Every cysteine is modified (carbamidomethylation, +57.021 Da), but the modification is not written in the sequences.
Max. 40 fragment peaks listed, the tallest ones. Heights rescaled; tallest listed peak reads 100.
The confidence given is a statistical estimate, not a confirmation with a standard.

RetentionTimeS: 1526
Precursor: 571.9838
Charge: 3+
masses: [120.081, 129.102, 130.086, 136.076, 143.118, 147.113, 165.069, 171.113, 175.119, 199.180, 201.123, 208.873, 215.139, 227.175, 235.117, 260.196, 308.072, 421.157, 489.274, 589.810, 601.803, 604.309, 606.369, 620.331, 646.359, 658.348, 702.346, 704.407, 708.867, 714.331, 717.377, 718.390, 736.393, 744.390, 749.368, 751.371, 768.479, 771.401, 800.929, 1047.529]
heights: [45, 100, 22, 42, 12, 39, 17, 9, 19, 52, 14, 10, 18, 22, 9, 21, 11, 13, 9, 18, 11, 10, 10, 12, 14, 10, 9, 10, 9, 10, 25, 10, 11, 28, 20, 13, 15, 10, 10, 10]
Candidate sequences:
* LLATLGGNKEPSASDIK: 99%
Modified residues: none
Calculated mass: 1712.9309 Da
Precursor error: -0.8 ppm
Share of listed intensity explained: 48%
Cleavages seen: 9 of 16
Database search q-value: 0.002
Order taken from the database: G6-E10, S12-D15
Matched peaks:
ion	m/z
y(1)	147.113
y(2)	260.196
y(6)	620.331
y(7)	717.377
y(12)²⁺	601.803
y(13)²⁺	658.348
y(14)²⁺	708.867
y(15)²⁺	744.390
y(16)²⁺	800.929
b(2)	227.175
y(1)-H2O	129.102
y(1)-NH3	130.086
a(2)	199.180

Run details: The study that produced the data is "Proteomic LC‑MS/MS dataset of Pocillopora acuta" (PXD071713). Origin (species): Pocillopora acuta. Experimental condition: material: whole larvae (pool of 10); time: stage 4 settler. For digestion, trypsin was used. Fragmentation was carried out by HCD, with Q Exactive HF as the instrument.